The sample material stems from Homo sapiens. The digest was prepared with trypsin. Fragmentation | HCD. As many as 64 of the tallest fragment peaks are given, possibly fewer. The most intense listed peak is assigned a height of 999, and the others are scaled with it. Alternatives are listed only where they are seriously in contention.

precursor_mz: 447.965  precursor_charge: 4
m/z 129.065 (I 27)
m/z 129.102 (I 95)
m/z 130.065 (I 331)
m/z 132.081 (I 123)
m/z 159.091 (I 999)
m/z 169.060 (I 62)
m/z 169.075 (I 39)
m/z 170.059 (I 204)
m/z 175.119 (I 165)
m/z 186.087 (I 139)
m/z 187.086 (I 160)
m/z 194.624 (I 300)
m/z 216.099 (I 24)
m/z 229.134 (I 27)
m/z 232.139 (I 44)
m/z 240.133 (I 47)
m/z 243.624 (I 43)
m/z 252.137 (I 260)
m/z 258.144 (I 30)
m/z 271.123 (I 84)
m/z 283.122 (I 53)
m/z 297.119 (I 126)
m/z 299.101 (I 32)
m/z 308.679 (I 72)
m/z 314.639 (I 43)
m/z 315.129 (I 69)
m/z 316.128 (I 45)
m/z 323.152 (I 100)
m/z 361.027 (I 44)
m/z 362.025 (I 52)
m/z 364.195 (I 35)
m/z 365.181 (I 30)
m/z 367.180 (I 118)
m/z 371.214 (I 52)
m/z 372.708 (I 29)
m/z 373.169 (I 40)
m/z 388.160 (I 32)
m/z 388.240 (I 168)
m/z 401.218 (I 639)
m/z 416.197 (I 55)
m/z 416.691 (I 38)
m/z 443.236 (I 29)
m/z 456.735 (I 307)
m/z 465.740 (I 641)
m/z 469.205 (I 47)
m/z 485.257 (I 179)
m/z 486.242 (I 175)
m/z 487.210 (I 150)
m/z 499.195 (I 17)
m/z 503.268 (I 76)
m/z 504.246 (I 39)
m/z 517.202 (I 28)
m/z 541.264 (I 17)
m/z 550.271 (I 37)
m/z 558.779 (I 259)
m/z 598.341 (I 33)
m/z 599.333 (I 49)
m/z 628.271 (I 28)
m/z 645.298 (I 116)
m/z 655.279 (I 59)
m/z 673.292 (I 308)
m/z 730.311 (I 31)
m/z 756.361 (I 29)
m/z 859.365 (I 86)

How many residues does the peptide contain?
Number of residues: 15.

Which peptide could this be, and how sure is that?
KEDGGWWEGQIN[+0.9840]GRR
Assignment confidence: near certain

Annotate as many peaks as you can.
{"159.091": "immonium W", "175.119": "y1", "186.087": "int(GQ)", "187.086": "b3++", "194.624": "y3++", "240.133": "b2-H2O", "243.624": "y4-NH3++", "252.137": "y4++", "258.144": "b2", "297.119": "int(EGQ-H2O)", "308.679": "y5++", "315.129": "int(EGQ)", "316.128": "int(WE)", "364.195": "y6-NH3++", "371.214": "y3-NH3", "372.708": "y6++", "373.169": "b3", "388.240": "y3", "401.218": "y7++", "456.735": "y8-H2O++", "465.740": "y8++", "469.205": "b5-H2O", "485.257": "y4-H2O", "486.242": "y4-NH3", "487.210": "b5", "503.268": "y4", "550.271": "y9-NH3++", "558.779": "y9++", "645.298": "a6", "655.279": "b6-H2O", "673.292": "b6", "859.365": "b7"}